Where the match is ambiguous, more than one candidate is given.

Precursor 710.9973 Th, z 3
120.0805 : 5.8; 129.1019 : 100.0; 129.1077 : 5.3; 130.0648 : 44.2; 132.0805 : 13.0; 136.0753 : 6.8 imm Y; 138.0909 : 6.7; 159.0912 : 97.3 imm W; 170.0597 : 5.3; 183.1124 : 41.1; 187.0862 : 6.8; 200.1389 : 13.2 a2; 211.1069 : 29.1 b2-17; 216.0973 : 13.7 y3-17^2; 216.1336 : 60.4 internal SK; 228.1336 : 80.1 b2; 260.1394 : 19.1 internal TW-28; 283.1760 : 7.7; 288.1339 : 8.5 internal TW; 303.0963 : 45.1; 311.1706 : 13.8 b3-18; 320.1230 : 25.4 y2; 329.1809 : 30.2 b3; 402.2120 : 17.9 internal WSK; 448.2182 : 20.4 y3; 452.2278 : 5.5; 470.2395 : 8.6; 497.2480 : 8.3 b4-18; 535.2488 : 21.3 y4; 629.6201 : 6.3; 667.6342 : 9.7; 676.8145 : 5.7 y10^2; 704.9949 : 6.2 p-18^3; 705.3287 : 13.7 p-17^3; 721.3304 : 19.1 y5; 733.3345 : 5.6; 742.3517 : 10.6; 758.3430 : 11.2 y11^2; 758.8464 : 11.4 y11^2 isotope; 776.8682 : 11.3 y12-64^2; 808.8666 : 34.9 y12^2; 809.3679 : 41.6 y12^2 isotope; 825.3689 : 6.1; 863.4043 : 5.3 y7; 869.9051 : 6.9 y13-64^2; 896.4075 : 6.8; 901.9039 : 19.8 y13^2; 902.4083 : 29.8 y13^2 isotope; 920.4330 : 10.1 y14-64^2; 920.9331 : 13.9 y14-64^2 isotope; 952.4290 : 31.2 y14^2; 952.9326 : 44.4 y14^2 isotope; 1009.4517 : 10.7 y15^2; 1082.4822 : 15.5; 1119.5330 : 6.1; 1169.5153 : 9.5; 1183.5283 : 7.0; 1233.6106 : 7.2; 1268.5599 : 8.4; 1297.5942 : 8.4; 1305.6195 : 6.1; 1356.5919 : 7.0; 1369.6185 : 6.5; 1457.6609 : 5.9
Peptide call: LNTWTYRWM[+15.9949]AAWSKWD
Match probability: 99%
Monoisotopic mass: 2129.9782 Da; Precursor error: -3.8 ppm; Intensity explained: 65%; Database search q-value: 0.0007; Precursor neutral mass: 2129.970 Da; Residues whose order the peaks leave open: R7-M9, W15-D16

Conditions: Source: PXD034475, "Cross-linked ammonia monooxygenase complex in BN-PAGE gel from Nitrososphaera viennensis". The sample material stems from Nitrososphaera viennensis EN76. The sample: strain: EN76; material: membrane protein complex (ammonia monooxygenase band); treatment: DSSO cross-linking; medium: freshwater medium with ammonium chloride and pyruvate, continuous culture; extract: DDM membrane extract, BN-PAGE band 7. Digestion protease: trypsin. Measured on Q Exactive HF (HCD).